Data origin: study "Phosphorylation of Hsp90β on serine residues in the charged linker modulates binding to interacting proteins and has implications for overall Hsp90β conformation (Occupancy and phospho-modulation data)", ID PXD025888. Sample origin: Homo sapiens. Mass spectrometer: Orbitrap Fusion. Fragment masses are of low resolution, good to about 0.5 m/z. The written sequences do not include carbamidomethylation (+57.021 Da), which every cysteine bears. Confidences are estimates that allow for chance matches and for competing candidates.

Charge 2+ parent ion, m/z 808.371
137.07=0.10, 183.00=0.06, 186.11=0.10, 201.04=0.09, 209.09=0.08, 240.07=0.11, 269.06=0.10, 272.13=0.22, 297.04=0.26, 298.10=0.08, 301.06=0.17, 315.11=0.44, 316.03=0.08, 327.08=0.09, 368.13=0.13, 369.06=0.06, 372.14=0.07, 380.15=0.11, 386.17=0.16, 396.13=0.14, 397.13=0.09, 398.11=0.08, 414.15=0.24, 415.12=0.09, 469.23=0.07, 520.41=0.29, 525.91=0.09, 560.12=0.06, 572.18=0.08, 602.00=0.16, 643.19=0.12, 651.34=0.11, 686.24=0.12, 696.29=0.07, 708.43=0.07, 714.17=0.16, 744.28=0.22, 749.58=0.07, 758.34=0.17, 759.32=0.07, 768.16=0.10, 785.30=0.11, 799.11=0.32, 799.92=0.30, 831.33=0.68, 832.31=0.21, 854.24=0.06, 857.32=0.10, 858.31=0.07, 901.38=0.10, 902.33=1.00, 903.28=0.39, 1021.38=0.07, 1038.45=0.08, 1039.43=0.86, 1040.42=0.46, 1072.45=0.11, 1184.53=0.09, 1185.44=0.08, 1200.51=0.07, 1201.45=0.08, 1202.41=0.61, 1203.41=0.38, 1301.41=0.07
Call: EANVYHASTANGESR[Label:13C(6)15N(4)]
ID confidence: 99%
Mods: a heavy SILAC label on R15
Molecular formula: C59[13C]6H100N18[15N]4O26
Share of listed intensity explained: 74%
From protein: Serine/threonine-protein kinase RIO1 (RIOK1, Q9BRS2)
Residues: 191-205
Taxon: Homo sapiens
Fragment matches:
137.07=0.10 = ?, 183.00=0.06 = b2-H2O, 186.11=0.10 = ?, 201.04=0.09 = b2, 209.09=0.08 = ?, 240.07=0.11 = ?, 269.06=0.10 = ?, 272.13=0.22 = y2, 297.04=0.26 = b3-H2O, 298.10=0.08 = ?, 301.06=0.17 = ?, 315.11=0.44 = b3, 316.03=0.08 = ?, 327.08=0.09 = ?, 368.13=0.13 = ?, 369.06=0.06 = ?, 372.14=0.07 = ?, 380.15=0.11 = ?, 386.17=0.16 = a4, 396.13=0.14 = b4-H2O, 397.13=0.09 = ?, 398.11=0.08 = ?, 414.15=0.24 = b4, 415.12=0.09 = b4 iso1, 469.23=0.07 = ?, 520.41=0.29 = y10++, 525.91=0.09 = ?, 560.12=0.06 = b5-NH3, 572.18=0.08 = y5, 602.00=0.16 = y11++, 643.19=0.12 = y6, 651.34=0.11 = y12++, 686.24=0.12 = a6, 696.29=0.07 = b6-H2O, 708.43=0.07 = y13++, 714.17=0.16 = b6, 744.28=0.22 = y7, 749.58=0.07 = ?, 758.34=0.17 = ?, 759.32=0.07 = ?, 768.16=0.10 = ?, 785.30=0.11 = b7, 799.11=0.32 = p-H2O++, 799.92=0.30 = ?, 831.33=0.68 = y8, 832.31=0.21 = y8 iso1, 854.24=0.06 = b8-H2O, 857.32=0.10 = ?, 858.31=0.07 = ?, 901.38=0.10 = ?, 902.33=1.00 = y9, 903.28=0.39 = y9 iso1, 1021.38=0.07 = y10-H2O, 1038.45=0.08 = ?, 1039.43=0.86 = y10, 1040.42=0.46 = y10 iso1, 1072.45=0.11 = ?, 1184.53=0.09 = y11-H2O, 1185.44=0.08 = ?, 1200.51=0.07 = ?, 1201.45=0.08 = ?, 1202.41=0.61 = y11, 1203.41=0.38 = y11 iso1, 1301.41=0.07 = y12